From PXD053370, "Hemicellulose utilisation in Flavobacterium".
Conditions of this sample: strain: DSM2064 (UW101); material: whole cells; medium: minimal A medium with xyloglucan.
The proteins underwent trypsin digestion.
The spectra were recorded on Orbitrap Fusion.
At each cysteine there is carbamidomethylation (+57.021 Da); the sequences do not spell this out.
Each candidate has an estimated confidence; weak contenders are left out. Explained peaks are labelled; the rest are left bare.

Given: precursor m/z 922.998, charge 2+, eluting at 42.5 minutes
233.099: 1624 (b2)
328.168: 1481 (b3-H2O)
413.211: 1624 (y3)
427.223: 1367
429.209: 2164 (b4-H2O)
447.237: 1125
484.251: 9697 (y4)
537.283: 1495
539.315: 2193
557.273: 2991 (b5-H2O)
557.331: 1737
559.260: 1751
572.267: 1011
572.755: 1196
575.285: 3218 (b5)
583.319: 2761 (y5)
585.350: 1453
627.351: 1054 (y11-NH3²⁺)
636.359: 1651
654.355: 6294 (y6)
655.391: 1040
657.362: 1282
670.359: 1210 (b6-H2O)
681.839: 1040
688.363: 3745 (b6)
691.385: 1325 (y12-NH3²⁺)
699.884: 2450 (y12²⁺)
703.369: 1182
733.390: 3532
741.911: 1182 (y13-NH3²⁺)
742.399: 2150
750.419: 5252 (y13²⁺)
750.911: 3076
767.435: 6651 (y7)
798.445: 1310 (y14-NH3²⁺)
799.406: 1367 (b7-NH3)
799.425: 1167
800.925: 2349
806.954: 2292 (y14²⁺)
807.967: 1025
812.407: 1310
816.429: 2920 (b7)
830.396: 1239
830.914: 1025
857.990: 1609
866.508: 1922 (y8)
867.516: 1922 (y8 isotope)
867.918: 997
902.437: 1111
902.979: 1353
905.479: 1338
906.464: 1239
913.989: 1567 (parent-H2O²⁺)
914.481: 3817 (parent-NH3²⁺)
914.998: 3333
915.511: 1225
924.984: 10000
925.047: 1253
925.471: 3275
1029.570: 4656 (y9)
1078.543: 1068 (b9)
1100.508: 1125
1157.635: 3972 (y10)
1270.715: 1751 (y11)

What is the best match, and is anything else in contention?
1. MTITQLQYVLAVAEHK	almost certain, 99%